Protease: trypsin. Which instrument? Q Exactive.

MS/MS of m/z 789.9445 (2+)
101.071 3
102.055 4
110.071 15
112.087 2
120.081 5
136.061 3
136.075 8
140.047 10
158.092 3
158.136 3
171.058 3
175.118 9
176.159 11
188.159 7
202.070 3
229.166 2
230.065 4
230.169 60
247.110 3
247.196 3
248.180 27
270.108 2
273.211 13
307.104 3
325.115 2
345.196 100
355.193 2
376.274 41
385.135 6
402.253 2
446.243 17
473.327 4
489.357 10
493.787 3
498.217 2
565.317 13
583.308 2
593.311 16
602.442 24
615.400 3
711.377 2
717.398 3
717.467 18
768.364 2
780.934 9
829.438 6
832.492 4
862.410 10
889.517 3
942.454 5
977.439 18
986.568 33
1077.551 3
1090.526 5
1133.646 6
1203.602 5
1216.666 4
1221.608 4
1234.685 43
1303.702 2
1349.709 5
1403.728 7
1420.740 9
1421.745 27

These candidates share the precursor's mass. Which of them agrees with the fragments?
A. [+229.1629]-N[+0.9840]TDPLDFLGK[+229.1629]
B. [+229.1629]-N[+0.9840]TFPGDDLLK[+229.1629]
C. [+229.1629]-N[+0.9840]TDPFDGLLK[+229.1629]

[+229.1629]-N[+0.9840]TFPGDDLLK[+229.1629], candidate B. The counts of b and y ions that match are 6 for A, 17 for B and 10 for C.

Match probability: 99%
Peak assignments: [(376.274, "y1"), (489.357, "y2"), (602.442, "y3"), (717.467, "y4"), (832.492, "y5"), (889.517, "y6"), (986.568, "y7"), (493.787, "y7++"), (1133.646, "y8"), (1234.685, "y9"), (345.196, "b1"), (446.243, "b2"), (593.311, "b3"), (862.410, "b6"), (977.439, "b7"), (1090.526, "b8"), (1203.602, "b9"), (1216.666, "y9-H2O"), (565.317, "a3"), (780.934, "prec-H2O++"), (270.108, "internal-PGD"), (385.135, "internal-PGDD"), (498.217, "internal-PGDDL"), (120.081, "imm F"), (230.169, "cleaved tag")]